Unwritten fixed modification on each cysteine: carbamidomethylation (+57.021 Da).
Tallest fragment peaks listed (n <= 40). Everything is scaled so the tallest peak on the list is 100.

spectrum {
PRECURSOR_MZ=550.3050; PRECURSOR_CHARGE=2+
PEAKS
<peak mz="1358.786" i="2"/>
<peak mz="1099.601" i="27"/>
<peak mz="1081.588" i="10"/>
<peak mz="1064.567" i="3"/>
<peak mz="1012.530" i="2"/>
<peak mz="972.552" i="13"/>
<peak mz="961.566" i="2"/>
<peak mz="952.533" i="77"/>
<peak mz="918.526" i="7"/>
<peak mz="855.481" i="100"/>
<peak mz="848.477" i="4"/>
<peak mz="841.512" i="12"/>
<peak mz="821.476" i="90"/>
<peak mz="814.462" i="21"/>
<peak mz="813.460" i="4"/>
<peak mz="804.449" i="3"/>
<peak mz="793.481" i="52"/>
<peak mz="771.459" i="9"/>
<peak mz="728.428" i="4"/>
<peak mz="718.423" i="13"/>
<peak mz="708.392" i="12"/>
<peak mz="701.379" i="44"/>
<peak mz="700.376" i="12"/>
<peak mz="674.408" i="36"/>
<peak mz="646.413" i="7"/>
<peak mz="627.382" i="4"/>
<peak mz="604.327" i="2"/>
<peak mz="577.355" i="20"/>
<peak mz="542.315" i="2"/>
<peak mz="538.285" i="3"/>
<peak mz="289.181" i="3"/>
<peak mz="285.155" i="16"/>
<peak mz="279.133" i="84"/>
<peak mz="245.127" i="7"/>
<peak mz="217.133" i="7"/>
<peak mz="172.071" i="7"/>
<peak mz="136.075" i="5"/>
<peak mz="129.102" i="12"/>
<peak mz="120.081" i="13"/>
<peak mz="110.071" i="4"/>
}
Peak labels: {"110.071": "imm(H)", "120.081": "imm(F)", "136.075": "imm(Y)", "217.133": "a2", "245.127": "b2", "279.133": "y2", "538.285": "b4", "674.408": "internal PHRLGL", "708.392": "b6", "718.423": "y6", "793.481": "a7", "804.449": "b7-NH3", "821.476": "b7", "855.481": "y7", "918.526": "b8", "952.533": "y8", "1099.601": "p"}
Proposed sequence: FPHRLGLPY
Assignment confidence: 99%
PTMs: none
Molecular formula: C54H78N14O11
Share of listed intensity explained: 71%
Bonds covered: 7 of 8
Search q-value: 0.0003
Source protein: RNA exonuclease 1 homolog (REXO1, Q8N1G1)
Neutral mass: 1098.595 Da
Stretches of unproven order: L5-G6

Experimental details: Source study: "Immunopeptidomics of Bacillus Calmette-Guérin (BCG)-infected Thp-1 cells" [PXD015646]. Sample conditions: organism: Homo sapiens infected with Mycobacterium bovis BCG; strain: THP-1; material: macrophage-like cells (PMA-differentiated); treatment: infection with BCG-GFP; extract: HLA class I-bound peptides (W6/32 immunoprecipitation); fraction: pooled odd HPLC fractions. The peptides were analyzed without enzymatic digestion. Acquisition was done on Orbitrap Fusion Lumos.